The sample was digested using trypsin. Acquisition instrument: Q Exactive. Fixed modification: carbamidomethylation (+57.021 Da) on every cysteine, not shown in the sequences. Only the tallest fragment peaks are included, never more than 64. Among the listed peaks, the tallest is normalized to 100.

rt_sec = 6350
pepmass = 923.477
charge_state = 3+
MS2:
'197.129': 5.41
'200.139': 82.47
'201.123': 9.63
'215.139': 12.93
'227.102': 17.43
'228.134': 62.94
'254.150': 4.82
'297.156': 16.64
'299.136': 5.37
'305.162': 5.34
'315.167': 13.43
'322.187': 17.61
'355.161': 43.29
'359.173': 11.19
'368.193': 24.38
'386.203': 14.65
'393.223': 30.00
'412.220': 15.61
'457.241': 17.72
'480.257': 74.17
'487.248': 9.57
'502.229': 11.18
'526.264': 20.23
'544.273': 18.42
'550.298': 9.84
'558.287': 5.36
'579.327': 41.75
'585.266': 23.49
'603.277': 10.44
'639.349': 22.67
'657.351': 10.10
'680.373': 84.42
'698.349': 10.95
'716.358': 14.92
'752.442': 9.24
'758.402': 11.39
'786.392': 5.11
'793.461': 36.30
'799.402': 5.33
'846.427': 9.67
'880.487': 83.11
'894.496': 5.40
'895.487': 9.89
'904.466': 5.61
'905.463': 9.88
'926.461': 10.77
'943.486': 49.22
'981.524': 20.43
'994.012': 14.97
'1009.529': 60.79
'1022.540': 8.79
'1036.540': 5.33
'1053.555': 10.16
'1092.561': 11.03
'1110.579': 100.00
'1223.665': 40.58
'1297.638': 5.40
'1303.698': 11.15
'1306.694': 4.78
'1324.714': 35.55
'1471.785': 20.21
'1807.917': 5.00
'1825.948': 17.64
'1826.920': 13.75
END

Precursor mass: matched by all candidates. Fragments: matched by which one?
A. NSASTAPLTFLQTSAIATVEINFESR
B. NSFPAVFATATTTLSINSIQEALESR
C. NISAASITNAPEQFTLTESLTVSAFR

Final answer: C, NISAASITNAPEQFTLTESLTVSAFR. Series b and y, matched ions: 0 for A, 0 for B and 22 for C.

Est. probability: 0.99
What each peak is:
197.13,internal IT-H2O
200.14,a2
201.12,internal IS
215.14,internal IT
227.10,internal PE
228.13,b2
297.16,b3-H2O
305.16,y2-NH3
315.17,b3
322.19,y2
355.16,internal PEQ
368.19,b4-H2O
386.20,b4
393.22,y3
457.24,b5
480.26,y4
502.23,internal PEQF
526.26,b6-H2O
544.27,b6
579.33,y5
603.28,internal PEQFT
639.35,b7-H2O
657.35,b7
680.37,y6
716.36,internal PEQFTL
758.40,b8
793.46,y7
880.49,y8
904.47,y16-H2O++
926.46,b10-NH3
943.49,b10
1009.53,y9
1092.56,y10-H2O
1110.58,y10
1223.67,y11
1297.64,b13
1306.69,y12-H2O
1324.71,y12
1471.79,y13
1807.92,y16-H2O
1825.95,y16